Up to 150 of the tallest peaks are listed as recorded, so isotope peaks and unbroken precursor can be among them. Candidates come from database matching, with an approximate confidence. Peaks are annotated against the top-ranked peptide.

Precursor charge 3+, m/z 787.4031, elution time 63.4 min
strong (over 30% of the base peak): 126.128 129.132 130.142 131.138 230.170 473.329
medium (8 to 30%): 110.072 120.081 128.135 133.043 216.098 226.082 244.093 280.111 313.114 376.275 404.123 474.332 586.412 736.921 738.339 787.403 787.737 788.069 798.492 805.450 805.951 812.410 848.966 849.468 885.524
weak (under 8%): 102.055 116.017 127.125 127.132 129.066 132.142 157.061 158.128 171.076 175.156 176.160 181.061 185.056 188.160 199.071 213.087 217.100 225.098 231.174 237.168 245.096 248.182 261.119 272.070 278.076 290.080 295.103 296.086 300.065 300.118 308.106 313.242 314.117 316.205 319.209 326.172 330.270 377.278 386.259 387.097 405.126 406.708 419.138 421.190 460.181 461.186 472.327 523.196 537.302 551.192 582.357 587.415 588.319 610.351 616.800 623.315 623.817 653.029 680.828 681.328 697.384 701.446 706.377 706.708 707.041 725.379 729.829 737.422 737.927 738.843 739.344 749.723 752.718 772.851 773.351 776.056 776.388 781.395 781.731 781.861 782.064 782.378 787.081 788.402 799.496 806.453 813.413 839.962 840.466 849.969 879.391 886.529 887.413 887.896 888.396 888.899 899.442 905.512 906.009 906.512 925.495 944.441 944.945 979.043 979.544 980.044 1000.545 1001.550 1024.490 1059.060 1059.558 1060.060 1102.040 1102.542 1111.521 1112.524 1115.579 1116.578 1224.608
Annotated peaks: 376.275: y1, 473.329: y2, 237.168: y2²⁺, 586.412: y3, 798.492: y5, 885.524: y6, 1000.545: y7, 1115.579: y8, 736.921: y9²⁺, 805.450: y10²⁺, 848.966: y11²⁺, 905.512: y12²⁺, 979.043: y13²⁺, 653.029: y13³⁺, 1059.060: y14²⁺, 706.377: y14³⁺, 244.093: b2, 404.123: b3, 551.192: b4, 623.315: b8²⁺, 680.828: b9²⁺, 738.339: b10²⁺, 781.861: b11²⁺, 887.896: b13²⁺, 944.441: b14²⁺, 839.962: y11-H2O²⁺, 226.082: b2-H2O, 387.097: b3-NH3, 729.829: b10-NH3²⁺, 772.851: b11-H2O²⁺, 773.351: b11-NH3²⁺, 879.391: b13-NH3²⁺, 216.098: a2, 523.196: a4, 781.395: precursor-H2O³⁺, 781.731: precursor-NH3³⁺, 787.403: precursor³⁺, 213.087: PD internal, 225.098: SH internal, 272.070: EC(cam)-H2O internal, 280.111: C(cam)F-CO internal, 290.080: EC(cam) internal, 300.118: DSP internal, 308.106: C(cam)F internal, 326.172: PDL internal, 421.190: C(cam)FL internal, 582.357: SHK(tmt) internal, 588.319: K(tmt)DD internal, 610.351: HK(tmt)D internal, 697.384: SHK(tmt)D internal, 725.379: HK(tmt)DD internal, 102.055: immonium E, 110.072: immonium H, 120.081: immonium F, 133.043: immonium C(cam), 230.170: cleaved tag, 126.128: reporter, 127.125: reporter, 127.132: reporter, 128.135: reporter, 129.132: reporter, 130.142: reporter, 131.138: reporter, 132.142: reporter+i, 217.100: a2+i, 231.174: cleaved tag+i, 245.096: b2+i, 377.278: y1+i, 405.126: b3+i, 474.332: y2+i, 587.415: y3+i, 623.817: b8²⁺+i, 681.328: b9²⁺+i, 706.708: y14³⁺+i, 707.041: y14³⁺+2i, 737.422: y9²⁺+i, 737.927: y9²⁺+2i, 738.843: b10²⁺+i, 739.344: b10²⁺+2i, 782.064: precursor-NH3³⁺+i, 787.737: precursor³⁺+i, 788.069: precursor³⁺+2i, 788.402: precursor³⁺+3i, 799.496: y5+i, 805.951: y10²⁺+i, 806.453: y10²⁺+2i, 840.466: y11-H2O²⁺+i, 849.468: y11²⁺+i, 849.969: y11²⁺+2i, 886.529: y6+i, 888.396: b13²⁺+i, 888.899: b13²⁺+2i, 906.009: y12²⁺+i, 906.512: y12²⁺+2i, 944.945: b14²⁺+i, 979.544: y13²⁺+i, 980.044: y13²⁺+2i, 1001.550: y7+i, 1059.558: y14²⁺+i, 1060.060: y14²⁺+2i, 1116.578: y8+i
Best candidate: NEC(cam)FLSHK(tmt)DDSPDLPK(tmt) (confident)
PTMs: carbamidomethylation on C3, a TMT 6/10/11-plex tag on K8 and a TMT 6/10/11-plex tag on K16 | Molecular formula: C97[13C]8H164N24[15N]2O33S | Theoretical neutral mass: 2359.1884 Da | Precursor mass error: -0.4 ppm | Matched intensity: 86% | Bond coverage: 13 of 15 | Stretches of unproven order: N1-E2, P12-D13

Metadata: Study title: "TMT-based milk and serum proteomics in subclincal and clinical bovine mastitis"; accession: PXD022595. The material is from Bos taurus. The sample: material: serum. Digestion was done with trypsin. Measured on Q Exactive.